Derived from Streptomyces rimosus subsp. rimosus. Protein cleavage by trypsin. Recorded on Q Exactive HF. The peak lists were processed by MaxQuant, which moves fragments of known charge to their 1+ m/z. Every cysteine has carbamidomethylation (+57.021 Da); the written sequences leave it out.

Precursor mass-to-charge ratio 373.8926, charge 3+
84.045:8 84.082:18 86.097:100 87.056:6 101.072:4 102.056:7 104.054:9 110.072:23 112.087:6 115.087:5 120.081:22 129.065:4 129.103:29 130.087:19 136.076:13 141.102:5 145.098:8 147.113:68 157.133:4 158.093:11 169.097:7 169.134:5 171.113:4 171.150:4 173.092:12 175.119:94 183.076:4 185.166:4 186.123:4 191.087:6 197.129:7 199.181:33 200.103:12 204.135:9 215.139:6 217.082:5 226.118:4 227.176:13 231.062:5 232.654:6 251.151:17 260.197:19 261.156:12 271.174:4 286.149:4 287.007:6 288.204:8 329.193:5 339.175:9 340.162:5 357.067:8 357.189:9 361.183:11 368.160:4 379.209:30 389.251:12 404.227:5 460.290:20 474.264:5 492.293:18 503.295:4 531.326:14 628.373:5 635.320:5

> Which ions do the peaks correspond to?
y1 at 175.119; y2 at 288.204; y3 at 389.251; y4 at 460.290; y5 at 531.326; y6 at 628.373; b2 at 251.151; b3 at 379.209; b4 at 492.293; y1-NH3 at 158.093; y2-NH3 at 271.174; y3-H2O(2+) at 186.123; int PA-CO at 141.102; int AT-CO at 145.098; int PA at 169.097; int AT at 173.092; int TL-H2O at 197.129; int TL at 215.139; imm. Q-NH3 at 84.045; imm. L/I at 86.097; imm. Q at 101.072; imm. H at 110.072; imm. R-NH3 at 112.087

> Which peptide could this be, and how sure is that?
LHQLPAATLR (99%)

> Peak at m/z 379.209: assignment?
You are looking at b3 at m/z 379.209, which corresponds to the first 3 residues (LHQ), charge 1+.